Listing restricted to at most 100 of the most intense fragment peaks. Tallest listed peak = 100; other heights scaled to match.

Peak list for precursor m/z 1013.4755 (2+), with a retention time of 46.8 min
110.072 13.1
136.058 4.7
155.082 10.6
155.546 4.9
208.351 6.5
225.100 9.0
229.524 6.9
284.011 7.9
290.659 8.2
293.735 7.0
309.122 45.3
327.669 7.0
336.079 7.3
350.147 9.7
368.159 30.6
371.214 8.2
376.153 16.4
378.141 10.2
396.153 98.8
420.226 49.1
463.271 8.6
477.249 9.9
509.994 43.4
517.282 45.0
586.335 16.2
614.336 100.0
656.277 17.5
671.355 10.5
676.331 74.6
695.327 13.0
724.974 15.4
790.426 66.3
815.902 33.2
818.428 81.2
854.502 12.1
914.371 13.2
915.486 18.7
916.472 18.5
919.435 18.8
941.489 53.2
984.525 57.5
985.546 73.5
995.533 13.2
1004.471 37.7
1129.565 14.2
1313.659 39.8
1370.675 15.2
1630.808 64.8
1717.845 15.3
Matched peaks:
- y6+, 676.331
- y8+, 919.435
- y10+, 1129.565
- y12+, 1313.659
- y13+, 1370.675
- y15+, 1630.808
- y15++, 815.902
- y16+, 1717.845
- b2+, 309.122
- b3+, 396.153
- b5+, 656.277
- b3-H2O+, 378.141
- a3+, 368.159
- precursor-H2O++, 1004.471
- imm. H, 110.072
Candidate: [Acetyl]-EHSPYGPSPLGWPSSETR
Estimated probability: 90%
Competing matches: nothing close
PTMs: acetylation on the N-terminus; Formula: C90H128N24O30; Calculated monoisotopic mass: 2024.9228 Da; Mass error: +6.7 ppm; Explained intensity: 39%; Source protein: Melanoma inhibitory activity protein 2 (MIA2, Q96PC5); Position in protein: 1123-1140; Protein's organism: Homo sapiens; Observed mass: 2024.936 Da; Stretches of unproven order: E1-H2, P4-Y5, P7-S8, P9-L10, G11-W12, P13-R18

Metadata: Sampled organism(s): Homo sapiens. Protein cleavage by trypsin. Acquired with HCD fragmentation.